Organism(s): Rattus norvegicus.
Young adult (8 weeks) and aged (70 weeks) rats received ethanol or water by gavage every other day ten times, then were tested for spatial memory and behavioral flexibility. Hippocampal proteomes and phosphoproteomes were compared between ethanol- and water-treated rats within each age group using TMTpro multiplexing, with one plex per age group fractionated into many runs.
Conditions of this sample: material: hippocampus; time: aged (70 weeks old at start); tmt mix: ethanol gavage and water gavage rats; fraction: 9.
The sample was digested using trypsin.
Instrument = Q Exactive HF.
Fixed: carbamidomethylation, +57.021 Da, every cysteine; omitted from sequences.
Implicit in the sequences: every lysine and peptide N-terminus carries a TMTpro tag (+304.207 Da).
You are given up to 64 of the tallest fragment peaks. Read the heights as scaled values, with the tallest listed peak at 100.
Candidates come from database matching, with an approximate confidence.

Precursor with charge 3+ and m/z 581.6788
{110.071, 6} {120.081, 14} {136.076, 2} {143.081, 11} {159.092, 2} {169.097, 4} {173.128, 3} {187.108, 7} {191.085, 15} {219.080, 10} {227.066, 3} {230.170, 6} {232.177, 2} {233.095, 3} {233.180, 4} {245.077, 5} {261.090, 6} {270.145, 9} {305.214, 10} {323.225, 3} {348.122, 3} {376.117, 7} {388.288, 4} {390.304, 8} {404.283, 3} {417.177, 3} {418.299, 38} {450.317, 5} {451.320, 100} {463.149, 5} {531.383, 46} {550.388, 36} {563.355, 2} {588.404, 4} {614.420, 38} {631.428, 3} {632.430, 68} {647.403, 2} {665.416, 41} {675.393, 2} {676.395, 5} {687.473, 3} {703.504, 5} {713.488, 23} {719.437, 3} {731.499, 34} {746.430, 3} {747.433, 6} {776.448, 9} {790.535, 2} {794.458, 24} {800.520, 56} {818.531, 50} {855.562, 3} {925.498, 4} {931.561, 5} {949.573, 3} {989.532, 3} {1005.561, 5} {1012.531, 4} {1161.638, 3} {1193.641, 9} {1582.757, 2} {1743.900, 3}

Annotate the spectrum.
- int. VS-H2O, 169.097
- int. VS, 187.108
- int. SM-CO, 191.085
- int. SM, 219.080
- int. ED-H2O, 227.066
- int. ME-CO, 233.095
- int. ED, 245.077
- int. ME, 261.090
- cleaved tag, 305.214
- int. SME, 348.122
- int. MED, 376.117
- a1, 390.304
- b1, 418.299
- y1, 451.320
- int. SMED, 463.149
- b2, 531.383
- y2, 550.388
- b3-H2O, 614.420
- b3, 632.430
- y3-H2O, 647.403
- y3, 665.416
- a4, 703.504
- b4-H2O, 713.488
- b4, 731.499
- y4-H2O, 776.448
- a5, 790.535
- y4, 794.458
- b5-H2O, 800.520
- b5, 818.531
- y5, 925.498
- b6-H2O, 931.561
- b6, 949.573
- y6, 1012.531
- b8, 1193.641

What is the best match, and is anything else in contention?
1) IITVSMEDVK (0.99)

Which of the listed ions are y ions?
y1, y2, y3, y4, y5 and y6.